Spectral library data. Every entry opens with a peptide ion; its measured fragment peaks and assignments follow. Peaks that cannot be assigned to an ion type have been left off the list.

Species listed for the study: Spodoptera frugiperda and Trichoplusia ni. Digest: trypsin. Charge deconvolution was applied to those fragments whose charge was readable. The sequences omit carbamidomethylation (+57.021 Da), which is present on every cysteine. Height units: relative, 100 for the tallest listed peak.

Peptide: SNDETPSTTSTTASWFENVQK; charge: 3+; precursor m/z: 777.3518
120.081 | 5 imm(F) / 129.102 | 8 y(1)-H2O / 130.086 | 5 y(1)-NH3 / 147.113 | 14 y(1)
159.092 | 45 imm(W) / 174.088 | 4 a(2) / 185.056 | 10 b(2)-NH3 / 185.092 | 14 internal PS
202.082 | 29 b(2) / 230.078 | 5 internal ND / 245.077 | 14 internal DE / 246.124 | 9 internal SW-CO
257.161 | 9 y(2)-H2O / 258.144 | 18 y(2)-NH3 / 268.129 | 11 internal TPS-H2O / 274.117 | 5 internal SW
275.172 | 17 y(2) / 286.141 | 4 internal TPS / 300.083 | 10 b(3)-NH3 / 317.108 | 34 b(3)
343.161 | 5 internal ENV / 346.127 | 11 internal DET / 374.240 | 14 y(3) / 387.189 | 5 internal TPST
391.163 | 9 internal FEN / 418.157 | 4 a(4) / 446.155 | 13 b(4) / 471.264 | 4 y(4)-NH3
488.284 | 27 y(4) / 490.230 | 5 internal FENV / 529.193 | 11 b(5)-H2O / 530.178 | 11 b(5)-NH3
547.198 | 22 b(5) / 617.326 | 36 y(5) / 731.287 | 4 b(7) / 747.360 | 4 y(6)-NH3
764.394 | 98 y(6) / 814.321 | 4 b(8)-H2O / 950.471 | 50 y(7) / 1020.471 | 4 y(8)-NH3
1037.506 | 100 y(8) / 1108.545 | 47 y(9) / 1209.585 | 30 y(10) / 1310.624 | 10 y(11)
1397.675 | 8 y(12)
Chance of being right: 99%

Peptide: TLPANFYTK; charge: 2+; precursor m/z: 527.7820
120.081 | 1 imm(F) / 129.102 | 4 y(1)-H2O / 130.086 | 2 y(1)-NH3 / 136.076 | 6 imm(Y)
141.102 | 1 internal PA-CO / 147.113 | 6 y(1) / 169.098 | 1 internal PA / 187.144 | 37 a(2)
215.139 | 7 b(2) / 283.139 | 4 internal PAN / 411.224 | 1 y(3) / 430.209 | 4 internal PANF
558.294 | 2 y(4) / 593.273 | 2 internal PANFY / 672.336 | 6 y(5) / 743.373 | 9 y(6)
822.412 | 2 y(7)-H2O / 840.424 | 100 y(7)
Chance of being right: 99%

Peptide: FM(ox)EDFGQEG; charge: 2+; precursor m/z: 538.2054
120.081 | 31 imm(F) / 187.072 | 100 y(2)-H2O / 205.082 | 14 y(2) / 231.114 | 3 b(2)-CH4SO
295.111 | 28 b(2) / 315.131 | 7 y(3)-H2O / 333.156 | 3 internal FGQ / 424.155 | 15 b(3)
475.182 | 3 b(4)-CH4SO / 622.256 | 6 b(5)-CH4SO / 658.254 | 28 a(5) / 668.240 | 3 b(5)-H2O
679.277 | 8 b(6)-CH4SO / 686.247 | 24 b(5) / 725.270 | 7 b(6)-H2O / 743.274 | 29 b(6)
854.315 | 3 b(7)-NH3 / 871.332 | 10 b(7)
Chance of being right: 99%